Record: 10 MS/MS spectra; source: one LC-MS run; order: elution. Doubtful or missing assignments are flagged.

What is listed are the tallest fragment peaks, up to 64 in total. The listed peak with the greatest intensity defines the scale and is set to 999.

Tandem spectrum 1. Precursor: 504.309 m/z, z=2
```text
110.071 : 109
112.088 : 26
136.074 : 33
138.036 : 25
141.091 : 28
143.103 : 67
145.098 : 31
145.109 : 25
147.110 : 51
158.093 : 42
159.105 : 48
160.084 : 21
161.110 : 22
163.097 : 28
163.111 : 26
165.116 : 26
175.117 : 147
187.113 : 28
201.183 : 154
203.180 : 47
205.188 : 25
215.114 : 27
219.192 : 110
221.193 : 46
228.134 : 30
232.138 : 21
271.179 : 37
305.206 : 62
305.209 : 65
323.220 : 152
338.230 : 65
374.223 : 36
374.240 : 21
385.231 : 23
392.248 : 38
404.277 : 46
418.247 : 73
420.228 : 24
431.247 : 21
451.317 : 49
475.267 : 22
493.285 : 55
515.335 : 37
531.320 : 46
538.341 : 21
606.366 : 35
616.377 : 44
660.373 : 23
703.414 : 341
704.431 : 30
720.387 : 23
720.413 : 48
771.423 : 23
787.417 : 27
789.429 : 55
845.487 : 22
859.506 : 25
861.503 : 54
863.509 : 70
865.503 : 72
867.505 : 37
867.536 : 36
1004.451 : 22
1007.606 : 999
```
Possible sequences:
- [iTRAQ8plex]-STLIGGR, 50%
Peak assignments:
y(1)-NH3	158.093
y(1)	175.117
y(2)-NH3	215.114
y(2)	232.138
cleaved tag	305.209
b(1)	392.248
b(2)	493.285
y(5)	515.335
b(3)	606.366
y(6)	616.377
prec	1007.606

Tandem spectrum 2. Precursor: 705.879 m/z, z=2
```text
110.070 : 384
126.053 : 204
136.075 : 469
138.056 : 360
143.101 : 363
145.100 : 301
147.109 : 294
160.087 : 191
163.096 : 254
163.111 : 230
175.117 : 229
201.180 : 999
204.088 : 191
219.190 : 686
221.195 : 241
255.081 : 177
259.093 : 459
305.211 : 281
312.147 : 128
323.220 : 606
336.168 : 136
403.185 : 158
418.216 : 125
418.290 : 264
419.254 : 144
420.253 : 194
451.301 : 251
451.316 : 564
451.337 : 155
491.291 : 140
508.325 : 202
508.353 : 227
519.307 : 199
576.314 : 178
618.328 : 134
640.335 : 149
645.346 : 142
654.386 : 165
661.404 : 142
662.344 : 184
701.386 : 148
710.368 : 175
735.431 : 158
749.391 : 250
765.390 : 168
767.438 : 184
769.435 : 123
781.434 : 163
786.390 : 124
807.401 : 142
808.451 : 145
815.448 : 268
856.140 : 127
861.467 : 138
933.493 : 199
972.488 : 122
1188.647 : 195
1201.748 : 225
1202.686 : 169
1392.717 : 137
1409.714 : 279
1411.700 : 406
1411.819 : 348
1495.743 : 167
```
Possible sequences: no confident match

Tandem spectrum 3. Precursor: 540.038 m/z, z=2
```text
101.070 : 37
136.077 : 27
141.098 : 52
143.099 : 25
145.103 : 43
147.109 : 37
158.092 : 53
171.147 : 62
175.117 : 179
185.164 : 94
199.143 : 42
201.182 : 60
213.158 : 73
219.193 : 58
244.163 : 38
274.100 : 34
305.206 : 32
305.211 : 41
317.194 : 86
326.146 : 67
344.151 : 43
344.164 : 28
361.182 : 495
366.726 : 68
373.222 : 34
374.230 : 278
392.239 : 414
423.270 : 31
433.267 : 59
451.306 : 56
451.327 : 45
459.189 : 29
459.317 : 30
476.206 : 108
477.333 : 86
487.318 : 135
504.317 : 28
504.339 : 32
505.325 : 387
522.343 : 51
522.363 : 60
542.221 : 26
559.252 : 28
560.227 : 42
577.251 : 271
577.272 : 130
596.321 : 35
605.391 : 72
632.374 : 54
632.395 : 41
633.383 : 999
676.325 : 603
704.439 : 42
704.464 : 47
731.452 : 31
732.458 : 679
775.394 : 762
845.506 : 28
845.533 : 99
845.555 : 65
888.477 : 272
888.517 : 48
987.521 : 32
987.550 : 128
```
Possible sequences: unidentified
Seems to contain ions of: [iTRAQ8plex]-SIQVIVVTDGER/3 at m/z 540.65, with y(1) 175.117, y(3) 361.182, b(2) 505.325, b(3) 633.383, y(6) 676.325, b(4) 732.458, y(7) 775.394, y(8) 888.477, y(9) 987.550

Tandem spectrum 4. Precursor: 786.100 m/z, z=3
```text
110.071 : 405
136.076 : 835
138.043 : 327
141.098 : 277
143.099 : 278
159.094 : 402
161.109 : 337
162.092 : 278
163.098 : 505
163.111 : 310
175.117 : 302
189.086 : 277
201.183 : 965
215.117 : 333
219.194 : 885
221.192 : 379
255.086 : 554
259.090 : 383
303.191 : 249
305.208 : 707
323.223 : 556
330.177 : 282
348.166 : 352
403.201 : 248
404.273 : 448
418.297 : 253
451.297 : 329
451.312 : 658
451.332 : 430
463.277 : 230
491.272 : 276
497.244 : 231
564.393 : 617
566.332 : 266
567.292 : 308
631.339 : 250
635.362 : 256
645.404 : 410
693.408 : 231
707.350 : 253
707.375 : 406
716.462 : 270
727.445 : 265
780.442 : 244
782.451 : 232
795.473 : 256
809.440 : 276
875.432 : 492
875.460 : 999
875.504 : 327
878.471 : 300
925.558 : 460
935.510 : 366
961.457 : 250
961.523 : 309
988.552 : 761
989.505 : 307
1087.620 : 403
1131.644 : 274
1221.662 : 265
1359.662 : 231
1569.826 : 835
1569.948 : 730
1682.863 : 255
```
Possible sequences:
- [iTRAQ8plex]-LC[Carbamidomethyl]EPALVAADSPTYIK[iTRAQ8plex], 90%
Modifications: an iTRAQ 8-plex tag on the N-terminus, carbamidomethylation on C2 and an iTRAQ 8-plex tag on K16; Elemental formula: C92[13C]14H174N24[15N]2O31S; Matched intensity: 23%; Source protein: Beta-galactosidase (Ahy_B03g068786, A0A445AAT1)
Peak assignments:
imm. Y	136.076
b(1)	418.297
y(1)	451.312
y(2)	564.393
y(9)^2	635.362
b(3)	707.375
prec-NH3^3	780.442
b(5)	875.460
y(5)	925.558
b(6)	988.552
b(7)	1087.620

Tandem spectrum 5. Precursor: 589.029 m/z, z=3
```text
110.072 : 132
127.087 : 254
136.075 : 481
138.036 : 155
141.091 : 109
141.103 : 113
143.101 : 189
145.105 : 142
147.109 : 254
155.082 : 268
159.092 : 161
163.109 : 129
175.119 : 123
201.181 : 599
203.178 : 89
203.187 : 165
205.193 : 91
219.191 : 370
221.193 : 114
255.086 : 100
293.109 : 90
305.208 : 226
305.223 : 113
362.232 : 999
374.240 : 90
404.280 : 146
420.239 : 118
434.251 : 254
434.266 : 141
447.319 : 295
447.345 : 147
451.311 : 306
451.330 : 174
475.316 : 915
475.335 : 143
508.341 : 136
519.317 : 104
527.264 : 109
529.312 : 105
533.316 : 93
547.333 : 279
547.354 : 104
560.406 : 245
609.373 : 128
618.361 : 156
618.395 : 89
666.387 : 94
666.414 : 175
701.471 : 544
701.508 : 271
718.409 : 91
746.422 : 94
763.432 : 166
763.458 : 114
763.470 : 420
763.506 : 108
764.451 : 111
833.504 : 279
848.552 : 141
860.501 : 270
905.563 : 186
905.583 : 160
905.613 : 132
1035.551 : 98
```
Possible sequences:
- [iTRAQ8plex]-GILLFGPPGTGK[iTRAQ8plex], 90%
Modifications: an iTRAQ 8-plex tag on the N-terminus and an iTRAQ 8-plex tag on K12; Elemental formula: C69[13C]14H137N19[15N]2O20; Matched intensity: 30%
Peak assignments:
b(1)	362.232
internal LLF	374.240
a(2)	447.319
y(1)	451.311
b(2)	475.316
y(2)	508.341
a(3)	560.406
y(4)	666.414
y(5)-NH3	746.422
y(5)	763.458
b(5)	848.552
y(6)	860.501
b(6)	905.583

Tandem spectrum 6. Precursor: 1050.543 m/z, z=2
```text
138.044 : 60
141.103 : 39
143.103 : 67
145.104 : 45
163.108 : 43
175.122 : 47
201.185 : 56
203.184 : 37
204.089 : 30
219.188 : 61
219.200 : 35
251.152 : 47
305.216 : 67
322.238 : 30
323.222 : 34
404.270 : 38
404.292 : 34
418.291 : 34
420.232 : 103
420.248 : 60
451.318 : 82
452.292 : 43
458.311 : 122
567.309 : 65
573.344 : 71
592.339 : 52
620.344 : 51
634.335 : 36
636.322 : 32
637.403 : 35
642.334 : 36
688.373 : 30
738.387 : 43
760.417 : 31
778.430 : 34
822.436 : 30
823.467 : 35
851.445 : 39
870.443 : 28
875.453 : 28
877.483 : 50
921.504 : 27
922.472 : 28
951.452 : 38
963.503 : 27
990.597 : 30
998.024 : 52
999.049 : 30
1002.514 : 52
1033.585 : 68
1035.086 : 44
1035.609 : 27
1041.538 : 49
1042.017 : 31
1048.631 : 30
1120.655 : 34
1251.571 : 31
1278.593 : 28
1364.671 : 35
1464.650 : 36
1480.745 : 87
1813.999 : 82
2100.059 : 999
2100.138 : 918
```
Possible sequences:
- [iTRAQ8plex]-TDVSALGSYTPSVAAGSGR, 35%
Peak assignments:
y(1)	175.122
b(3)	620.344
b(5)-H2O	760.417
b(5)	778.430
prec-H2O^2	1041.538
prec-NH3^2	1042.017
y(16)	1480.745

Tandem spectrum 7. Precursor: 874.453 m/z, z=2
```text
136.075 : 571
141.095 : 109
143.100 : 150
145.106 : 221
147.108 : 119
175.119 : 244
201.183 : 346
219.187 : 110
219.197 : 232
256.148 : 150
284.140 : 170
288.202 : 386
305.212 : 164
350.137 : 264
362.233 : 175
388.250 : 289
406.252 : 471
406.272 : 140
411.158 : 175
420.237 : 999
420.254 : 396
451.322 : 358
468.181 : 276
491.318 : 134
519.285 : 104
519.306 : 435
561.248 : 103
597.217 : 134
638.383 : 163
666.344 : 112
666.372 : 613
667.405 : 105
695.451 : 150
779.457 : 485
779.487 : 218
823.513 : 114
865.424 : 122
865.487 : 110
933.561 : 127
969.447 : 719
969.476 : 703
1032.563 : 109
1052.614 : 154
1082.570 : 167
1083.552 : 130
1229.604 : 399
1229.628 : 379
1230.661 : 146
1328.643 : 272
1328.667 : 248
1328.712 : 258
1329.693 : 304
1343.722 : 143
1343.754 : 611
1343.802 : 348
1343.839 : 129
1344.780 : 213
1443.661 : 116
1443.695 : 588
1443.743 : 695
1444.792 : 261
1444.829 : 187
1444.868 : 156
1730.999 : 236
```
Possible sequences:
- [iTRAQ8plex]-DVFLPWYNAYR, 60%
Peak assignments:
imm. Y	136.075
y(1)	175.119
cleaved tag	305.212
b(1)	420.237
b(2)	519.306
a(3)	638.383
b(3)	666.372
b(4)	779.457
y(7)	969.447
y(9)	1229.604
y(10)	1328.667

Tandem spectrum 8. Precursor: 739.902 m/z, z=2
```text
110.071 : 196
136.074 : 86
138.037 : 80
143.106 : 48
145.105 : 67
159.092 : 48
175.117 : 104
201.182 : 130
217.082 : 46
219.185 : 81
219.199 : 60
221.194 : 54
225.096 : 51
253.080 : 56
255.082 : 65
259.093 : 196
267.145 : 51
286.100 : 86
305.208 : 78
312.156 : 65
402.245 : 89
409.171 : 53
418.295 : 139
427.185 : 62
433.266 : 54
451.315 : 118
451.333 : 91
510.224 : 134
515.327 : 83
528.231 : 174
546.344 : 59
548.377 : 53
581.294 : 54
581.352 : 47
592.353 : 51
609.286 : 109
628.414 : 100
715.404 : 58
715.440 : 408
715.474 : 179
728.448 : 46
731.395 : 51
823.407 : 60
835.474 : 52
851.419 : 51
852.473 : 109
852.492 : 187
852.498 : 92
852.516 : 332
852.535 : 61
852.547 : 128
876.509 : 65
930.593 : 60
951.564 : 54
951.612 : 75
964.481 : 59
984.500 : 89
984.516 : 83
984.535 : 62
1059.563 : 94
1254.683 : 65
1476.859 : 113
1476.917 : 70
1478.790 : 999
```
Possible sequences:
- [iTRAQ8plex]-MDHYLLVQR, 45%
Peak assignments:
imm. H	110.071
imm. Y	136.074
y(1)	175.117
y(3)	402.245
y(4)	515.327
y(5)	628.414
prec-NH3^2	731.395
b(5)	964.481
b(6)-H2O	1059.563

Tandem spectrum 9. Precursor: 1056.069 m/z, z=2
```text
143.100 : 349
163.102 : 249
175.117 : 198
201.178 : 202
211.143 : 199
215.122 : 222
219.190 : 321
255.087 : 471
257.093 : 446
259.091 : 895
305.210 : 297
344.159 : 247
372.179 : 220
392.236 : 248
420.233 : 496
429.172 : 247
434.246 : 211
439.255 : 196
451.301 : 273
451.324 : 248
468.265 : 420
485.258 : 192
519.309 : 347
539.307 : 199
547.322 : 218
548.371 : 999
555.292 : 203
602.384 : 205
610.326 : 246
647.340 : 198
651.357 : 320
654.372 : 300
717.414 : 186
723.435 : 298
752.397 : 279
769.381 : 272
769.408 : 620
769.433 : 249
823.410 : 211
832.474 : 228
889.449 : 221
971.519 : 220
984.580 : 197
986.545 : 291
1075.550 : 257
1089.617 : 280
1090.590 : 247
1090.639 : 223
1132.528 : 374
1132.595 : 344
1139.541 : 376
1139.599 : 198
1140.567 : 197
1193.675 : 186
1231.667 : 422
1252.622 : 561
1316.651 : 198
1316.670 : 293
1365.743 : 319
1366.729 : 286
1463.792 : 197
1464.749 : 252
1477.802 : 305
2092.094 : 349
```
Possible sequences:
- [iTRAQ8plex]-DVISFLGGPSFNVELGR, 45%
- [iTRAQ8plex]-EQLNFLHRYFGRAR, 5%
The fragments do not clearly separate these candidates.
Peak assignments under the best match:
y(1)	175.117
cleaved tag	305.210
b(1)	420.233
b(2)	519.309
y(10)	1075.550
y(11)	1132.595

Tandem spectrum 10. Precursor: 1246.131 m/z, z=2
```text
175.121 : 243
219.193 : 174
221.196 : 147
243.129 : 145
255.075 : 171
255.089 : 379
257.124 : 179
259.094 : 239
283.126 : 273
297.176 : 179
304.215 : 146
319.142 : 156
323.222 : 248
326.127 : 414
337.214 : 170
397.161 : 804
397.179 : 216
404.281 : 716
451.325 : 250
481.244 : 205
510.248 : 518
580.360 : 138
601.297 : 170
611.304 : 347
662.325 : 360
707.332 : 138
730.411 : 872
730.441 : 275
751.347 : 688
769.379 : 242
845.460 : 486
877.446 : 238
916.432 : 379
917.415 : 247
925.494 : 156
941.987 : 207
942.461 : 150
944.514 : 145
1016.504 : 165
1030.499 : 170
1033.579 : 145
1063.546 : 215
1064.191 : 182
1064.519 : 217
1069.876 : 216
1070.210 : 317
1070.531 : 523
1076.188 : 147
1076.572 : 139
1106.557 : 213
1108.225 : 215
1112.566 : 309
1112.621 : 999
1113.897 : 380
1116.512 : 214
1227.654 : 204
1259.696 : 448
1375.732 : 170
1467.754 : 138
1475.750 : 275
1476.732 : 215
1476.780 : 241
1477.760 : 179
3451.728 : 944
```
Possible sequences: no confident match

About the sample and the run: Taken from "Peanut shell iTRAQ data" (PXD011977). Origin (species): Arachis hypogaea. The sample: run type: fraction series; material: shell; extract: high-pH reversed-phase peptide fraction; itraq channels: mixed treatment conditions. The protease used was trypsin. For these measurements the instrument was TripleTOF 5600.